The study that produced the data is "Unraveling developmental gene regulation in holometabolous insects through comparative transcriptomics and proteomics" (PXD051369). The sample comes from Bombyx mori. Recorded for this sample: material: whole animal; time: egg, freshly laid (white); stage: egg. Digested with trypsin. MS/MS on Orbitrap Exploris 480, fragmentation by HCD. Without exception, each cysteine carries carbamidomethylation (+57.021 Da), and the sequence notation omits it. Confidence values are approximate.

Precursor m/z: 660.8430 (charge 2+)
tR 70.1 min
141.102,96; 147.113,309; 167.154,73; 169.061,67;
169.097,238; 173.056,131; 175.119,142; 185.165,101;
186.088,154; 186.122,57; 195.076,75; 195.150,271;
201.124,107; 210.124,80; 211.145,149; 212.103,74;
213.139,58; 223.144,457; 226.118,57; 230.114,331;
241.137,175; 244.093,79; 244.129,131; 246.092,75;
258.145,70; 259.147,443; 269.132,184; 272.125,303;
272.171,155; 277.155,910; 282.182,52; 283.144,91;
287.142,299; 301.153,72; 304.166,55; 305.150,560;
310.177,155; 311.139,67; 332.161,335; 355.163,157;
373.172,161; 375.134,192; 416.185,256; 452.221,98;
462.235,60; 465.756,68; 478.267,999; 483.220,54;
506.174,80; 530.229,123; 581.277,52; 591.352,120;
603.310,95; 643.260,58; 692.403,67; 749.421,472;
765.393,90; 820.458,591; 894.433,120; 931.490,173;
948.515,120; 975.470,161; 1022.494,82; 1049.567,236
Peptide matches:
#1 DGVTQAGTLP[Oxidation]AFK - 55%
#2 something unlisted - 45%
Peak labels: y4 478.267 | y2-NH3 277.155 | y8 820.458 | y7 749.421 | internal P[Oxidation]AF 332.161 | internal TQ 230.114 | y1 147.113 | b3 272.125 | y10 1049.567 | y9-NH3 931.490 | b4 373.172 | b4-H2O 355.163 | b2 173.056 | a3 244.129 | y5 591.352 | y9 948.515 | internal VT 201.124 | internal TQ-H2O 212.103 | internal TQA 301.153 | internal GVT 258.145 | y9-H2O++ 465.756 | y6 692.403 | b5-H2O 483.220